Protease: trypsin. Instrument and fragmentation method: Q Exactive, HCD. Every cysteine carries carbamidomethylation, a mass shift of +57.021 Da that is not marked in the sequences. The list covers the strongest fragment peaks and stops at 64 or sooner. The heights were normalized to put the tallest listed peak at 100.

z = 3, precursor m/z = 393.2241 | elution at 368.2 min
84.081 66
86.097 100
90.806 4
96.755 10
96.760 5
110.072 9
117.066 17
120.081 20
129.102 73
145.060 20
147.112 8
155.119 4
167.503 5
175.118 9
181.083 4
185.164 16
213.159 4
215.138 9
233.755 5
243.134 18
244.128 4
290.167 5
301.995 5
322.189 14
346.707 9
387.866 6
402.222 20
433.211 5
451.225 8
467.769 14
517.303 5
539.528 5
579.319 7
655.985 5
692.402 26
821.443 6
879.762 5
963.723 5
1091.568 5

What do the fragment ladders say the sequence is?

The precursor appears at m/z 393.2241 with charge 3+; its neutral mass is 1176.650 Da.

Series: y; read from: C-terminus; start: water plus a proton (19.018):
y1 175.118: +156.100 = R
y2 322.189: +147.071 = F
y3 451.225: +129.036 = E
y4 579.319: +128.094 = K
y5 692.402: +113.083 = L/I
y6 821.443: +129.041 = E
MH+ - last y ion: 356.21 = residues not identified by this step

From the N-terminus, the b series, with one proton (1.007) as its origin:
b2 145.060: +144.053 = possibly G + S (order not shown)
b3 244.128: +99.068 = V

Across the two ladders, b 244.128 to the complement of y 821.443: 113.09 = L/I

What the steps support is (144.053 Da)VLELKEFR; they leave the rest open. L is written for L/I.

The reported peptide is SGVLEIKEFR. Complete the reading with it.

Gap 144.053 -> SG (144.053)
Total: 1176.650 Da calculated, 1176.650 Da from the precursor.

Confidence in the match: almost certain
Marked peaks: 84.081 immonium K-NH3 | 86.097 immonium L/I | 117.066 a2 | 120.081 immonium F | 145.060 b2 | 175.118 y1 | 185.164 internal VL-CO | 213.159 internal VL | 215.138 internal LE-CO | 243.134 internal LE | 244.128 b3 | 290.167 y4++ | 322.189 y2 | 346.707 y5++ | 402.222 y6-H2O++ | 451.225 y3 | 467.769 y7++ | 517.303 y8++ | 579.319 y4 | 692.402 y5 | 821.443 y6